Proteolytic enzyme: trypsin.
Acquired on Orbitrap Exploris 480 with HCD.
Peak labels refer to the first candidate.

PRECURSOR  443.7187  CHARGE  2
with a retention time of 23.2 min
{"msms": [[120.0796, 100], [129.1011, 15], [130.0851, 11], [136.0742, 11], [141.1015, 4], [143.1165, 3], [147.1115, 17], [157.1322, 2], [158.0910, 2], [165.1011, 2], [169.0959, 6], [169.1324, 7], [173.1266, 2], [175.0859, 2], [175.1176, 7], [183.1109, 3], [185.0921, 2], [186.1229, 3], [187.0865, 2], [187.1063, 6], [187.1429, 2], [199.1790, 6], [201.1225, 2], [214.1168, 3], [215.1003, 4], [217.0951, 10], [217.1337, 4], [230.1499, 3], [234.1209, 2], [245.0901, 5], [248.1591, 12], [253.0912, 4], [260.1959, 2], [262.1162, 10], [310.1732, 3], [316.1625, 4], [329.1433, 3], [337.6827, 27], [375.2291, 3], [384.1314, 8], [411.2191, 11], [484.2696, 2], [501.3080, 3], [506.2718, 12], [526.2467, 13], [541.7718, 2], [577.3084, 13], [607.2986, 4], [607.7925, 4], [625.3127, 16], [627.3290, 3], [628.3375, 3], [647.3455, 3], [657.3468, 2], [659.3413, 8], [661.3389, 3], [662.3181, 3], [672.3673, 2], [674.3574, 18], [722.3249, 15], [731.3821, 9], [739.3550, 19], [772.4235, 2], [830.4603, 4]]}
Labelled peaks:
  147.1115 y1 +K
  248.1591 y2 +T
  411.2191 y3 +Y
  526.2467 y4 +D
  625.3127 y5 +V
  739.3550 y6 +N
  262.1162 b2 +FN
  129.1011 y1-18
  130.0851 y1-17
  230.1499 y2-18
  607.2986 y5-18
  722.3249 y6-17
  245.0901 b2-17
  234.1209 a2
  186.1229 int. NV-28
  187.1063 int. VD-28
  214.1168 int. NV
  215.1003 int. VD
  329.1433 int. NVD
  120.0796 immonium F
  136.0742 immonium Y
ID: FNVDYTK
P(correct): 99%
Modified residues: none
Matched intensity: 57%
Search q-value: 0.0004
Observed mass: 885.423 Da
Order not fixed by the main ion series: none